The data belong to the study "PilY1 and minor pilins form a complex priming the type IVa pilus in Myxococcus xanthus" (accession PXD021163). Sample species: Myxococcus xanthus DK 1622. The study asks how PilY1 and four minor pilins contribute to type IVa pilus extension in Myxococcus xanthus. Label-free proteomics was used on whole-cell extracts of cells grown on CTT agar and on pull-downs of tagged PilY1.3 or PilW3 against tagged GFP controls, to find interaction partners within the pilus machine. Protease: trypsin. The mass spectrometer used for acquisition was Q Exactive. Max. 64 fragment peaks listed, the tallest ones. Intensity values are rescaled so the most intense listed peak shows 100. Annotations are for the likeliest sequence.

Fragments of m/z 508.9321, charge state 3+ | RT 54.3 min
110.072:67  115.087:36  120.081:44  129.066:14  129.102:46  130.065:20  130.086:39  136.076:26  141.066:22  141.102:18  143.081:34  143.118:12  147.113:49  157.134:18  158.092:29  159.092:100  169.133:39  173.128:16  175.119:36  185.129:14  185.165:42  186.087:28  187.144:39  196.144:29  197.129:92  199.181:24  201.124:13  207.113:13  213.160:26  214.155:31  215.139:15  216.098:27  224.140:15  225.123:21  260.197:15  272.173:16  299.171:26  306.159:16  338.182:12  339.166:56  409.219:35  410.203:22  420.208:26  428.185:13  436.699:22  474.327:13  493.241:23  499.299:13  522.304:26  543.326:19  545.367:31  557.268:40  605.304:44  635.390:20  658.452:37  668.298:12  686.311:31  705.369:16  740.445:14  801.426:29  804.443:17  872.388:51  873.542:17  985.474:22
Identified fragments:
110.072 imm H
129.102 y1-18
130.086 y1-17
147.113 y1
157.134 internal AL-28
158.092 internal NA-28
159.092 imm W
185.129 internal AL
186.087 internal NA
214.155 a2
224.140 b2-18
225.123 b2-17
299.171 internal LNA
338.182 b3-18
339.166 b3-17
409.219 b4-18
410.203 b4-17
420.208 y4
428.185 y7-17^2
436.699 y7^2
493.241 y8^2
522.304 b5-18
557.268 y5
635.390 b6-18
668.298 y6-18
686.311 y6
872.388 y7
985.474 y8
Call: QLNALLWEHSADK [99%]
Formula: C68H105N19O21
Calculated monoisotopic mass: 1523.7732 Da
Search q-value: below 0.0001
Species: Myxococcus xanthus
Observed mass: 1523.774 Da
Probably mixed in: AASQIATLLK, 2+, precursor 508.31. Ions: b2 143.081, y2 260.197, y4 474.327, y5 545.367, y6 658.452, y8 873.542